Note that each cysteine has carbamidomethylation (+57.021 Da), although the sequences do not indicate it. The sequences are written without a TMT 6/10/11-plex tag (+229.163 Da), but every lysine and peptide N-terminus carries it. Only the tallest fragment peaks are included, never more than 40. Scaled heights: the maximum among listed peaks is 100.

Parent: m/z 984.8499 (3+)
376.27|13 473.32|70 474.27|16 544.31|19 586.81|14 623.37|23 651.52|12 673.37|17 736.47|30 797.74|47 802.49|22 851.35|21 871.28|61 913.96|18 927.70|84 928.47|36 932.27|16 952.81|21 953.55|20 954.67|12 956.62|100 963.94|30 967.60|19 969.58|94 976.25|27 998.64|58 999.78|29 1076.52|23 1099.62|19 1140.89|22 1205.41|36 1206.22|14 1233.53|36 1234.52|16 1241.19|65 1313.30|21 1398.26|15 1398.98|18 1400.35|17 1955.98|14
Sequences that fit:
  VGSYGPRPEEYEFLTPVEEAPK: almost certain
Mods: only the fixed ones
Monoisotopic mass: 2951.5322 Da
Mass error: -1.5 ppm
Intensity explained: 44%
Bonds covered: 10 of 21
From protein: Rho GDP-dissociation inhibitor 2 (ARHGDIB, P52566)
Taxon: Homo sapiens
Measured neutral mass: 2951.528 Da
Order taken from the database: V1-E9, Y11-E12, P16-V17, A20-P21
Ions assigned: 376.27 (y1+); 473.32 (y2+ or b3+); 544.31 (y3+); 586.81 (b9++); 651.52 (b10++); 673.37 (y4+); 797.74 (b12++); 802.49 (y5+); 871.28 (b13++); 927.70 (b14++); 998.64 (y7+); 999.78 (y7+ isotope); 1076.52 (b17++); 1099.62 (y8+); 1140.89 (b18++); 1205.41 (b19++)

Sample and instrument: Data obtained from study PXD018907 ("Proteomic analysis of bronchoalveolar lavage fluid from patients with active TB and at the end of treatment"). Sample origin: Homo sapiens. Cleavage enzyme: trypsin. Measured on Orbitrap Fusion Lumos (CID). Fragments were measured at unit resolution, so match them within 0.5 m/z.